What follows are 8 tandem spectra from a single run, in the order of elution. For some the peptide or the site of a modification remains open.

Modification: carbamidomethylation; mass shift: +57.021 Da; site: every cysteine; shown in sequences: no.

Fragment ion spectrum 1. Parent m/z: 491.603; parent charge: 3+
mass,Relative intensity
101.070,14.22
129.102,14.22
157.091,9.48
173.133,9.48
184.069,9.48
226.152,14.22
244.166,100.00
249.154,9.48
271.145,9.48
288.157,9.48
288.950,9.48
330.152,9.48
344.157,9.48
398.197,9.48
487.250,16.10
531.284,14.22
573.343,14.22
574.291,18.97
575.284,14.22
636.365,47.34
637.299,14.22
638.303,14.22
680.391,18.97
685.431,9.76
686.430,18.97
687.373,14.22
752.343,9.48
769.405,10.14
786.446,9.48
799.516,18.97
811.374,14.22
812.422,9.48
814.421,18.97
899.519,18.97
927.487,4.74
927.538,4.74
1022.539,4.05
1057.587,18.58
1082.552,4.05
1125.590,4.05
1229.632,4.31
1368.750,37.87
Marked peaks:
* 244.17 = y2 +PK
* 487.25 = y5 +GAD
* 574.29 = y6 +S
* 687.37 = y7 +L
* 1057.59 = y10 +IKE
* 636.37 = y12²⁺ +TI
* 786.45 = b7
* 899.52 = b8 +L
* 1229.63 = b12
* 129.10 = y1-H2O
* 927.49 = y9-NH3
* 184.07 = b2-H2O
* 398.20 = b4-H2O
* 769.41 = b7-NH3
Candidate: NSTIIKELSGADPK - strong, 90%
Elemental formula: C63H109N17O23 | Monoisotopic mass: 1471.7882 Da | Stretches of unproven order: N1-S2, T3-I4, I5-E7, G10-D12, P13-K14

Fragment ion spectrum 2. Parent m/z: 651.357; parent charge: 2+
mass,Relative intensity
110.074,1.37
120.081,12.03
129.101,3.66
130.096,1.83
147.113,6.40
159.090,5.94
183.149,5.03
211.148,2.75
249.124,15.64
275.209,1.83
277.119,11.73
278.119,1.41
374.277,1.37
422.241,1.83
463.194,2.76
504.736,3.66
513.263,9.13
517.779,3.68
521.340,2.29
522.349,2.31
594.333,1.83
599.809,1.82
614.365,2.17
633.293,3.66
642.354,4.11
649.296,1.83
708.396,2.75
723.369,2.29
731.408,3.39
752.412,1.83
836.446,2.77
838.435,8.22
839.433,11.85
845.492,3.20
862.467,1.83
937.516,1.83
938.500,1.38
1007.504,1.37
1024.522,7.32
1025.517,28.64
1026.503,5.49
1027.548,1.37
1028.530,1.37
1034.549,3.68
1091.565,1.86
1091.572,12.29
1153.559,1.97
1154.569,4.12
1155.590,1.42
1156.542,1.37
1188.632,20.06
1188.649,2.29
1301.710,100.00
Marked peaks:
* 147.11 = y1 +K
* 422.24 = y3 +FQ
* 594.33 = y5 +AT
* 723.37 = y6 +E
* 836.45 = y7 +L
* 937.52 = y8 +T
* 1034.55 = y9 +P
* 517.78 = y9²⁺
* 1091.57 = y10 +G
* 1188.63 = y11 +P
* 708.40 = b7
* 1027.55 = b10 +ATF
* 1155.59 = b11 +Q
* 129.10 = y1-H2O
* 862.47 = b9-H2O
* 183.15 = a2
* 642.35 = precursor-H2O²⁺
* 1301.71 = precursor
* 120.08 = immonium F
Candidate: LPGPTLEATFQK - very strong, 99%
Elemental formula: C60H96N14O18 | Monoisotopic mass: 1300.7027 Da | Stretches of unproven order: A8-T9

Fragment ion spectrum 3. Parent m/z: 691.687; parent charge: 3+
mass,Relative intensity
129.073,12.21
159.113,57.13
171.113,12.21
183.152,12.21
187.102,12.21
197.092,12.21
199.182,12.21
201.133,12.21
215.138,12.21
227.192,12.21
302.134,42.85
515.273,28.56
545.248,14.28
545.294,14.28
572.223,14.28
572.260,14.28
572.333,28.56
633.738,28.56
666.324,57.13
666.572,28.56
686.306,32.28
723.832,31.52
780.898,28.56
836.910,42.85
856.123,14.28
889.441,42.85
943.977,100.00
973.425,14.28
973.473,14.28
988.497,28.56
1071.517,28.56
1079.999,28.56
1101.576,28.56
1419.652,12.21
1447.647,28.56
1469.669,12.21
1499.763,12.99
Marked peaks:
* 889.44 = y8
* 988.50 = y9 +V
* 1101.58 = y10 +L
* 666.32 = y12²⁺ +DD
* 723.83 = y13²⁺ +D
* 836.91 = y15²⁺ +IL
* 943.98 = y17²⁺ +DV
* 302.13 = b3 +SVD
* 159.11 = a2
Candidate: SVDVILDDDLVDTTKPGDR - strong, 90%
Elemental formula: C87H145N23O35 | Monoisotopic mass: 2072.0273 Da | Stretches of unproven order: S1-V2, D12-R19

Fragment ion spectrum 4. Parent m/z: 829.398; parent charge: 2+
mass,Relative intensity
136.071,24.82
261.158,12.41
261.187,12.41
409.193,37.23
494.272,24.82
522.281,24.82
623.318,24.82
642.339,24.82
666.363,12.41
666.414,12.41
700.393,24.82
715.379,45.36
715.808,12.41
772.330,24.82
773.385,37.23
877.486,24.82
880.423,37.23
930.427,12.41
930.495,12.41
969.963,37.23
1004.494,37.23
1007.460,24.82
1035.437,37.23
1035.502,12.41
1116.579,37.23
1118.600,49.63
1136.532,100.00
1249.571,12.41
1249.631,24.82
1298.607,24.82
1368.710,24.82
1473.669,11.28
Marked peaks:
* 773.39 = y7
* 1035.50 = y9 +FD
* 1136.53 = y10 +T
* 1249.63 = y11 +I
* 409.19 = b4
* 522.28 = b5 +I
* 623.32 = b6 +T
Candidate: GFGFITFDSPEAVDR - strong, 90%
Elemental formula: C76H108N18O24 | Monoisotopic mass: 1656.7784 Da | Stretches of unproven order: G1-F4, F7-D8, S9-R15

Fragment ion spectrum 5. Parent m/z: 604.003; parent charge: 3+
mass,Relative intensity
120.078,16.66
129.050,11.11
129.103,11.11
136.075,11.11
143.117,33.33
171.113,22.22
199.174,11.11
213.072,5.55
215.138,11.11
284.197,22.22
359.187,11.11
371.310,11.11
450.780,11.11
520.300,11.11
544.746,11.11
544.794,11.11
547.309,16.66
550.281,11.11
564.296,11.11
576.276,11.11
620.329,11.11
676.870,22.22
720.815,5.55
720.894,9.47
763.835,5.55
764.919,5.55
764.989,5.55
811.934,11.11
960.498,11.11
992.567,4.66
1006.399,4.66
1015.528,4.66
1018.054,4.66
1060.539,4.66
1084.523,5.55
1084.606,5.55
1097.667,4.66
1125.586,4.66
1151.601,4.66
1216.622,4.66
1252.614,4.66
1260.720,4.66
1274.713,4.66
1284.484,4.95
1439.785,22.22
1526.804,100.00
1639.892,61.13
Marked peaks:
* 620.33 = y10²⁺
* 676.87 = y11²⁺ +I
* 1439.79 = y12 +S
* 1526.80 = y13 +S
* 1639.89 = y14 +I
* 171.11 = b2 +GL
* 284.20 = b3 +I
* 129.10 = y1-H2O
* 811.93 = y14-NH3²⁺
* 143.12 = a2
* 120.08 = immonium F
* 136.08 = immonium Y
Candidate: GLISSILGRFENRGYK - strong, 90%
Elemental formula: C81H132N24O23 | Monoisotopic mass: 1808.9897 Da | Stretches of unproven order: G1-L2, L7-K16

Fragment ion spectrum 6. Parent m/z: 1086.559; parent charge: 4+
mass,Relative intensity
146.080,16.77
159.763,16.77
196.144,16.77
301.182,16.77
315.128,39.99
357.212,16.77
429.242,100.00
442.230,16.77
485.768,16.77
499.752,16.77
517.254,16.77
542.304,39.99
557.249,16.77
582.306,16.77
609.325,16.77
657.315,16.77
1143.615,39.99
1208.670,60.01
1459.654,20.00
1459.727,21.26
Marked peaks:
* 429.24 = y4
* 1143.62 = y11
* 499.75 = b9²⁺
* 1208.67 = b11 +PI
* 609.33 = b6-H2O
* 315.13 = GEQ internal
Candidate: ALAEELEKNPIPTELSEKENFFMQQVALGEQLSSLPGQK - weak, 60%

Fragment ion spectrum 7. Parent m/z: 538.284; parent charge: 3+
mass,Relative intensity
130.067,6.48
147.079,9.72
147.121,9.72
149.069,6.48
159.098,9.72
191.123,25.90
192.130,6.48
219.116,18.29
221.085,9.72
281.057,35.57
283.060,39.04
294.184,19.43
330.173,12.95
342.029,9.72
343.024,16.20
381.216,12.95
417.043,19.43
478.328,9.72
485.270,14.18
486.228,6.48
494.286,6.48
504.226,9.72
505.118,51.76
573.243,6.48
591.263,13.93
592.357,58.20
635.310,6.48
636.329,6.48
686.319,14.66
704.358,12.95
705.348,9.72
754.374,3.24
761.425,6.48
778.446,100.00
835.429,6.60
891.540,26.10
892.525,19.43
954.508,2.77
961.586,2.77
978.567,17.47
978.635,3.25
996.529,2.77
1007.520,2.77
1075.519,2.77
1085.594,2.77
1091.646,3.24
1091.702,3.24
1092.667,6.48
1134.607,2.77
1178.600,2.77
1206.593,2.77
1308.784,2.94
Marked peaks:
* 294.18 = y2 +FK
* 592.36 = y5 +NAI
* 1091.65 = y9
* 219.12 = b2 +AF
* 635.31 = b6
* 835.43 = b8 +SL
* 1206.59 = b11 +WNA
* 191.12 = a2
* 1178.60 = a11
Candidate: AFSSELSLWNAIFK - strong, 90%
Elemental formula: C77H113N17O21 | Monoisotopic mass: 1611.8297 Da | Stretches of unproven order: A1-F2, S3-E5, S7-L8, N10-A11, F13-K14

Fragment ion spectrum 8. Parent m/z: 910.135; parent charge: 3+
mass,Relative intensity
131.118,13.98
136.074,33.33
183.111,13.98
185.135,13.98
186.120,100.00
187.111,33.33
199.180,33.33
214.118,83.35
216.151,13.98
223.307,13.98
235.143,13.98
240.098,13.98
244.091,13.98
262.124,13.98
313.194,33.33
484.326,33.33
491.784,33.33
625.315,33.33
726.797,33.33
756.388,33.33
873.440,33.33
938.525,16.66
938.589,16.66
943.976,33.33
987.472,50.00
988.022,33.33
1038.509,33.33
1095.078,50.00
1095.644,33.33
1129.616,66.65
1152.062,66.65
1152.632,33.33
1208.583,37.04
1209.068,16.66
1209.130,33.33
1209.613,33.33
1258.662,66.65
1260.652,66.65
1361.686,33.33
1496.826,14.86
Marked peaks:
* 1260.65 = y13
* 756.39 = y15²⁺ +NH
* 943.98 = y18²⁺ +FLD
* 987.47 = y19²⁺ +S
* 1152.06 = y22²⁺ +DLT
* 214.12 = b2 +NV
* 187.11 = y2-NH3
Candidate: NVVLDLTSFLDNHPGGAESILNFAGK - weak, 60%

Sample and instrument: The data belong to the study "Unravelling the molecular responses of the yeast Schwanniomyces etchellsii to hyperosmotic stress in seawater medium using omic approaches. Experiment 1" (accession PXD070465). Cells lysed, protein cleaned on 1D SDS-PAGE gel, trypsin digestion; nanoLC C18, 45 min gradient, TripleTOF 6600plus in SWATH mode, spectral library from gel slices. Experimental condition: organism: Schwanniomyces etchellsii; strain: CECT 11406; material: yeast cells. The peptides come from proteins digested with trypsin. Acquired on TripleTOF 6600+.